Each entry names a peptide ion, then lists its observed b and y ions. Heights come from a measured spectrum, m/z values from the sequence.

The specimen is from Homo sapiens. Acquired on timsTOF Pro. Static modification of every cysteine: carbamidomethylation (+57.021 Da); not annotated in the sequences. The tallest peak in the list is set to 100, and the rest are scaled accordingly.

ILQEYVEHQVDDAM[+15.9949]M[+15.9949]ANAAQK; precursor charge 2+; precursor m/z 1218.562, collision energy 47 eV
417.246;72 [y4+]
531.289;100 [y5+]
602.326;14 [y6+]
647.340;62 [b5+]
746.408;56 [b6+]
749.361;55 [y7+]
1012.510;17 [b8+]
1140.568;80 [b9+]
1296.556;35 [y12+]
1540.728;55 [b13+]

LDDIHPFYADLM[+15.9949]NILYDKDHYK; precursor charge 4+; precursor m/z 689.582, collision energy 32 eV
310.176;74 [y2+]
344.145;54 [b3+]
447.235;84 [y3+]
536.759;21 [b9++]
541.269;74 [y8++]
562.262;11 [y4+]
594.272;69 [b10++]
594.288;75 [b5+]
597.811;63 [y9++]
654.833;62 [y10++]
690.357;21 [y5+]
691.341;71 [b6+]
724.332;100 [b12++]
728.350;22 [y11++]
784.893;46 [y12++]
805.384;46 [y6+]
838.409;27 [b7+]
842.406;52 [y13++]
877.925;51 [y14++]
968.447;73 [y7+]
1001.473;39 [b8+]
1032.990;43 [y16++]
1072.510;43 [b9+]
1081.517;56 [y17++]
1081.531;50 [y8+]
1187.537;70 [b10+]

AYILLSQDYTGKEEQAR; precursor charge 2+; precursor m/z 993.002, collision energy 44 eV
235.108;20 [b2+]
348.192;100 [b3+]
461.276;56 [b4+]
503.257;37 [y4+]
574.360;35 [b5+]
632.300;46 [y5+]
817.416;30 [y7+]
904.477;17 [b8+]
918.464;21 [y8+]
1081.527;33 [y9+]
1196.554;41 [y10+]
1324.613;24 [y11+]
1411.645;29 [y12+]
1524.729;36 [y13+]

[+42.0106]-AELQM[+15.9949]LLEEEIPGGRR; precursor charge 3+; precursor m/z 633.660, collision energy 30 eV
392.725;71 [y7++]
457.246;24 [y8++]
521.767;82 [y9++]
542.316;30 [y5+]
578.309;75 [y10++]
631.276;68 [b5+]
634.852;100 [y11++]
708.369;63 [y12++]
772.398;52 [y13++]
784.442;37 [y7+]
828.941;86 [y14++]
857.444;40 [b7+]
893.462;52 [y15++]
986.486;58 [b8+]

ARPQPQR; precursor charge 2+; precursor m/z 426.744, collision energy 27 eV
228.146;10 [b2+]
303.178;4 [y2+]
325.198;5 [b3+]
400.230;39 [y3+]
453.257;30 [b4+]
528.289;14 [y4+]
550.310;7 [b5+]
625.342;100 [y5+]
678.368;20 [b6+]